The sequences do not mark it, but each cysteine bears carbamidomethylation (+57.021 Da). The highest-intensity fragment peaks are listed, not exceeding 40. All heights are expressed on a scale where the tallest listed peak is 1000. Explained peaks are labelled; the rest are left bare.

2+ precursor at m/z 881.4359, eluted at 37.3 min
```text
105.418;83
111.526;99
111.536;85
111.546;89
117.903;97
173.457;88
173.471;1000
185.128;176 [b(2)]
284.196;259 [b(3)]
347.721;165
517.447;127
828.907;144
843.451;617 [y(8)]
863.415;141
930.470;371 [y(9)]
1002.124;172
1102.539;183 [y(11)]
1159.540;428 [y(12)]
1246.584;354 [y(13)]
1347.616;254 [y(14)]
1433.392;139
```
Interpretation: IAVMTSGGDSPGMNAVVR [very likely, 90%]
Molecular formula: C72H124N22O25S2
Error: +1.3 ppm
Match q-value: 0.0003
Source protein: ATP-dependent 6-phosphofructokinase (pfk1, B6JW37)
Protein positions: 197-214
Organism: Schizosaccharomyces japonicus
Order not fixed by the main ion series: I1-A2, G8-D9, P11-R18

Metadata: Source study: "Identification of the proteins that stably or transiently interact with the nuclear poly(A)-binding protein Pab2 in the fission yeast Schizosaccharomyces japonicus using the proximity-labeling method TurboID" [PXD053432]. Organism of origin: Schizosaccharomyces japonicus. Conditions of this sample: material: vegetative cells; genotype: Pab2-TurboID fusion; treatment: bait: Pab2-TurboID proximity labeling; extract: streptavidin enrichment of biotinylated proteins. The peptides result from digestion with trypsin. The measurements used Orbitrap Fusion as the mass spectrometer and HCD for fragmentation.